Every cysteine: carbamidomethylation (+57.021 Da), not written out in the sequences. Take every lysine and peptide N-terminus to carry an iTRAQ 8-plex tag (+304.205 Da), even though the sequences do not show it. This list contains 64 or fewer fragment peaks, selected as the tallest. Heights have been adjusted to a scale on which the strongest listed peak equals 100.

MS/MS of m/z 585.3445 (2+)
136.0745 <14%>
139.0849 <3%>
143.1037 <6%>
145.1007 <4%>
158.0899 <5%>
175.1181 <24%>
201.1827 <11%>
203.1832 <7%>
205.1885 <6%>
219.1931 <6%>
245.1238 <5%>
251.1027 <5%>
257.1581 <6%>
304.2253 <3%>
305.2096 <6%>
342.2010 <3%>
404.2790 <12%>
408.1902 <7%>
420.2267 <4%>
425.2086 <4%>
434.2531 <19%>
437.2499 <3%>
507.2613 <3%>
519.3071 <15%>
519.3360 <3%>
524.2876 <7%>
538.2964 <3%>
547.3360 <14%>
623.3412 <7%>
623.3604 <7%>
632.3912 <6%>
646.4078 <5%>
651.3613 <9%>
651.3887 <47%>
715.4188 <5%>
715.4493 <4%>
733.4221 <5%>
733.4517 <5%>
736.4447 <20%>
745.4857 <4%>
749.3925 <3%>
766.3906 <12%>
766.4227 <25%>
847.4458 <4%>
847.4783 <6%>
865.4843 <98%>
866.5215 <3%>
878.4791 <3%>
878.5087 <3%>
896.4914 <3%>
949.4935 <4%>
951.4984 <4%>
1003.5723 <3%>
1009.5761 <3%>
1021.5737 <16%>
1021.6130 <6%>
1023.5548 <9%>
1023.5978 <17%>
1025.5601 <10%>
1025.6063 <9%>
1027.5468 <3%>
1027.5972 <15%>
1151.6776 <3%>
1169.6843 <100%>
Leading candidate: EIVSYVR, fair; ELVSYVR, speculative
Mass alone cannot separate the I and L versions.
Neutral mass: 1168.674 Da
What each peak is (best match): 175.12 (y1 +R); 437.25 (y3 +YV); 524.29 (y4 +S); 623.36 (y5 +V); 736.44 (y6 +I); 434.25 (b1 +E); 547.34 (b2 +I); 646.41 (b3 +V); 733.45 (b4 +S); 896.49 (b5 +Y); 158.09 (y1-NH3); 257.16 (y2-NH3); 420.23 (y3-NH3); 507.26 (y4-NH3); 715.42 (b4-H2O); 878.48 (b5-H2O); 519.34 (a2); 1169.68 (precursor); 136.07 (imm Y); 305.21 (cleaved tag)

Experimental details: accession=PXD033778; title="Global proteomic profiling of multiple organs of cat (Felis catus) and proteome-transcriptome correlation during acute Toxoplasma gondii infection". organism=Felis catus. The sample was digested using trypsin. Tandem mass spectra were obtained on TripleTOF 5600.